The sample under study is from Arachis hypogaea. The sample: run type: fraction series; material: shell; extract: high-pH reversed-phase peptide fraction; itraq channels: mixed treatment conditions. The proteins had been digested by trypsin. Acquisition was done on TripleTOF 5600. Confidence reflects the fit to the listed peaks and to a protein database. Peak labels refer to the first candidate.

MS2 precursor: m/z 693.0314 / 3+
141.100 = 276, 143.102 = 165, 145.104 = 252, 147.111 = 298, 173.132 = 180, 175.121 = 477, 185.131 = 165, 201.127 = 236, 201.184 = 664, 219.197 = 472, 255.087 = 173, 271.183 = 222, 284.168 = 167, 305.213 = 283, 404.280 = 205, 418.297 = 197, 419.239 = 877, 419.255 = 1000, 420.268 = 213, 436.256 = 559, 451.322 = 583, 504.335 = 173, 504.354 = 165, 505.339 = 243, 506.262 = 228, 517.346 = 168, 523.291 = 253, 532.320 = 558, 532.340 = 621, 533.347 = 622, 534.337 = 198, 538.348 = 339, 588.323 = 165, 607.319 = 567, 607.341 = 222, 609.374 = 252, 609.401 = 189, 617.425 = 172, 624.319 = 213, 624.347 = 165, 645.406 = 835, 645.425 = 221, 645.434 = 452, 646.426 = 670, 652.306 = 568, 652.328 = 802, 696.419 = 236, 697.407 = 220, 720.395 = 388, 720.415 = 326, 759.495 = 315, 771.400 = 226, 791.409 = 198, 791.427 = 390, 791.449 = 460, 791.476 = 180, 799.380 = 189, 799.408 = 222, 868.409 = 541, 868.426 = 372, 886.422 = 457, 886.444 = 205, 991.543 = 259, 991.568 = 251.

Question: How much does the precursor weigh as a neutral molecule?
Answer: The m/z less the proton mass (1.00728), all multiplied by 3, is 2076.072 Da.

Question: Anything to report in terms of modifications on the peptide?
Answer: Yes. On the peptide: an iTRAQ 8-plex tag on the N-terminus.

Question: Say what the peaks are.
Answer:
- 175.12: y1+ +R
- 419.24: y3+ +ML
- 607.32: y5+ +TS
- 720.42: y6+ +L
- 791.45: y7+ +A
- 991.57: y9+ +SL
- 436.26: b1+ +[iTRAQ8plex]-M
- 523.29: b2+ +S
- 652.33: b3+ +E
- 799.41: b4+ +F
- 886.42: b5+ +S
- 271.18: y2-NH3+
- 868.43: b5-H2O+
- 624.35: a3+
- 305.21: cleaved tag

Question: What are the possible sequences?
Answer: [iTRAQ8plex]-MSEFSVTSLALTSMLR, very high

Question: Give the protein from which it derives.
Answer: Glabrous enhancer-binding protein-like DBD domain-containing protein (DS421_19g655390, A0A6B9VAF6), residues 296 to 311 (shared; other genes: 2).

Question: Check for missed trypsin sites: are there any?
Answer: Count: 0.

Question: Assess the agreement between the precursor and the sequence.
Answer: Since the calculated m/z is 693.0373, the error works out to -8.6 ppm.